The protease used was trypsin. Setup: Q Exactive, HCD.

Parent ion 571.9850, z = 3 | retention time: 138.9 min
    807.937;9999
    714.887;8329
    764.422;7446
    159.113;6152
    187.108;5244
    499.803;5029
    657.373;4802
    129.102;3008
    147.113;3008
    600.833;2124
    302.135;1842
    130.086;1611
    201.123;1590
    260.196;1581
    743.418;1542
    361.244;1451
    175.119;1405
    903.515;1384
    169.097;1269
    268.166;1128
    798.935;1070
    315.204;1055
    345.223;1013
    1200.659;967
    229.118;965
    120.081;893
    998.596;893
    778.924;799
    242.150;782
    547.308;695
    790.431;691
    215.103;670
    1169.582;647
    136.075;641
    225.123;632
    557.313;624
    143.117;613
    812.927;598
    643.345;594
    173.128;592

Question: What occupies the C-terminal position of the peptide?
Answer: K (lysine).

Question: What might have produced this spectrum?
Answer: VSVDLSDVRPVGETLK [99%]

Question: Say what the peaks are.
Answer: 129.10 is y1-H2O; 130.09 is y1-NH3; 147.11 is y1; 159.11 is a2; 169.10 is b2-H2O; 173.13 is LS-CO internal; 187.11 is b2; 201.12 is LS internal; 215.10 is VD internal; 229.12 is DL internal; 260.20 is y2; 268.17 is b3-H2O; 302.14 is SVD internal; 361.24 is y3; 499.80 is y9++; 547.31 is y5; 557.31 is y10++; 600.83 is y11++; 657.37 is y12++; 714.89 is y13++; 764.42 is y14++; 798.94 is y15-H2O++; 807.94 is y15++; 998.60 is y9; 1200.66 is y11

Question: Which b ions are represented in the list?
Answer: b2.

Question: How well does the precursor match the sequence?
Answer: The calculated m/z equals 571.9842; accordingly, the error equals +1.3 ppm.

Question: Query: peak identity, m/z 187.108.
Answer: At m/z 187.108: b2, corresponding to the first 2 residues (VS), charge 1+.

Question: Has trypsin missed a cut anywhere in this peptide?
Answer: Missed sites: 0.